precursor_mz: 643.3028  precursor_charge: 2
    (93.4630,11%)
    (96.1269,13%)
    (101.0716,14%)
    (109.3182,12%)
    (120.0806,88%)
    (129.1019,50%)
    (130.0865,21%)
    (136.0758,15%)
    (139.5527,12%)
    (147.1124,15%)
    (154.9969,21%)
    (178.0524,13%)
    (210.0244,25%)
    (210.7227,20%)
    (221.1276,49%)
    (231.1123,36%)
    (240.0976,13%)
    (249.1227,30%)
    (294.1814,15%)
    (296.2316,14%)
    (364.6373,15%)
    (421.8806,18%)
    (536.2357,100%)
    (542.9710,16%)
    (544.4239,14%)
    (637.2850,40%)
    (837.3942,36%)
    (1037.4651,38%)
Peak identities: {"y1": 147.1124, "y5": 637.2850, "y7": 837.3942, "y9": 1037.4651, "b2": 249.1227, "b5": 536.2357, "y1-18": 129.1019, "y1-17": 130.0865, "b2-18": 231.1123, "a2": 221.1276, "F immonium": 120.0806}
Candidate peptides:
1. FTAESITP(+15.99)EM(+15.99)K (0.75)
2. something else (0.25)

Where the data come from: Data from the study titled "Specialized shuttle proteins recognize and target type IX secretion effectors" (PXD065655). The biological material was derived from Flavobacterium johnsoniae. Recorded for this sample: strain: CJ1827 (streptomycin-resistant derivative of ATCC 17061); material: cell lysate; medium: Casitone Yeast Extract (CYE); extract: anti-GFP co-immunoprecipitation after DSSO cross-linking. Protein digestion was performed with trypsin. Spectrometer: Q Exactive Plus. The peak lists were processed by MaxQuant, which moves fragments of known charge to their 1+ m/z.